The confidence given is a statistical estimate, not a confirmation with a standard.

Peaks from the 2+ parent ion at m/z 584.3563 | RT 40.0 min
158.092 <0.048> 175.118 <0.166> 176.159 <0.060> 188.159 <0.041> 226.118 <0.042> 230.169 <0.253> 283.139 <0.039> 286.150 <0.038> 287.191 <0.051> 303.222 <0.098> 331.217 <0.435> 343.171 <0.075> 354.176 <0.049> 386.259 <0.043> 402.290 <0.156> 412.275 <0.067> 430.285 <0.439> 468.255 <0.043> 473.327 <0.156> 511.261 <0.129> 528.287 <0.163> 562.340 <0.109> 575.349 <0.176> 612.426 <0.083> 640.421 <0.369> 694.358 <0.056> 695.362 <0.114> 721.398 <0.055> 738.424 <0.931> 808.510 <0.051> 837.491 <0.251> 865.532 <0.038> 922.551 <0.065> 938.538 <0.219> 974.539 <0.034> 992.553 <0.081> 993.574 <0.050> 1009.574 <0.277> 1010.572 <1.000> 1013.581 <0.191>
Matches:
1. [TMT6plex]-TVPLPAGGAR (0.99)
Formula: C49[13C]4H91N14[15N]O14
Monoisotopic mass: 1166.6974 Da
Cleavages seen: 7 of 9
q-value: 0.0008
Source protein: phosphoenolpyruvate carboxykinase (GTP) (PCK2, A0ABI7ZXR9)
Species: Felis catus
Order taken from the database: P3-L4, P5-A6
Peaks accounted for:
738.424,y8
430.285,b2
331.217,b1
640.421,b4
230.169,cleaved tag
837.491,y9
575.349,parent-H2O^2+
175.118,y1
528.287,y6
402.290,a2
511.261,y6-NH3
303.222,a1
612.426,a4
343.171,y4-NH3
412.275,b2-H2O
922.551,b8
721.398,y8-NH3
808.510,b6
354.176,internal PAGGA
158.092,y1-NH3
226.118,internal PAG
283.139,internal PAGG
865.532,b7
286.150,y3-NH3

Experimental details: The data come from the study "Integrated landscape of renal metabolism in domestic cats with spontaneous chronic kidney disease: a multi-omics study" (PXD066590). The sample material stems from Felis catus. Conditions of this sample: material: kidney cortex. The protease used was trypsin. Tandem mass spectra were obtained on Orbitrap Fusion Lumos.